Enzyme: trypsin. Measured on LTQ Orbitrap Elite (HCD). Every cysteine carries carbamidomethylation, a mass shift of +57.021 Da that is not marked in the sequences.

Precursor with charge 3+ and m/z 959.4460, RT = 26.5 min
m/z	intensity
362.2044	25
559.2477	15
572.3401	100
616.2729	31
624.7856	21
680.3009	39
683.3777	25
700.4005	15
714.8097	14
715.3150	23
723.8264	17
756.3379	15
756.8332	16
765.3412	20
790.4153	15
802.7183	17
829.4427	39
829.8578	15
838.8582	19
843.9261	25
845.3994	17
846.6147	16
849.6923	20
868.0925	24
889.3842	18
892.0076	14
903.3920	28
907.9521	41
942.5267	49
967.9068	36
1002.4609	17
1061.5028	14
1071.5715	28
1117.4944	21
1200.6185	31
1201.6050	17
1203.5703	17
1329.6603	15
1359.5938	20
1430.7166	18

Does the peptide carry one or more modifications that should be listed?
No reportable modification.

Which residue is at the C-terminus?
Lysine (K).

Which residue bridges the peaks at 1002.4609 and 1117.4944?
Measured gap 115.0335 versus residue mass 115.0269: a match to aspartate (D).

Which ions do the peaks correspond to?
y3 +SQK (362.2044), y5 +PL (572.3401), y6 +Q (700.4005), y7 +E (829.4427), y8 +I (942.5267), y9 +E (1071.5715), y10 +E (1200.6185), y11 +E (1329.6603), y12 +T (1430.7166), b8 (889.3842), b9 +I (1002.4609), b10 +D (1117.4944), b10 2+ (559.2477), b11 2+ +N (616.2729), b12 +Q (1359.5938), b12 2+ (680.3009), b13 2+ +S (723.8264), b15 2+ +TE (838.8582), b16 2+ +E (903.3920), b17 2+ +E (967.9068), y6-NH3 (683.3777), b13-H2O 2+ (714.8097), b14-H2O 2+ (765.3412), b15-H2O 2+ (829.8578), b13-H2O 2+ M+1 (715.3150)

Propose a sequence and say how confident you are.
ADELHHGEIDNQSTEEEIEQPLSQK (prob. 99%)

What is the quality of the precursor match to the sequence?
Computed m/z 959.4442, giving +1.9 ppm error.

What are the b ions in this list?
b8, b9, b10, b11, b12, b13, b15, b16 and b17.

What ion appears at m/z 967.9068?
The ion at m/z 967.9068 is b17 2+, corresponding to the first 17 residues (ADELHHGEIDNQSTEEE), charge 2+.

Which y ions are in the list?
y3, y5, y6, y7, y8, y9, y10, y11 and y12.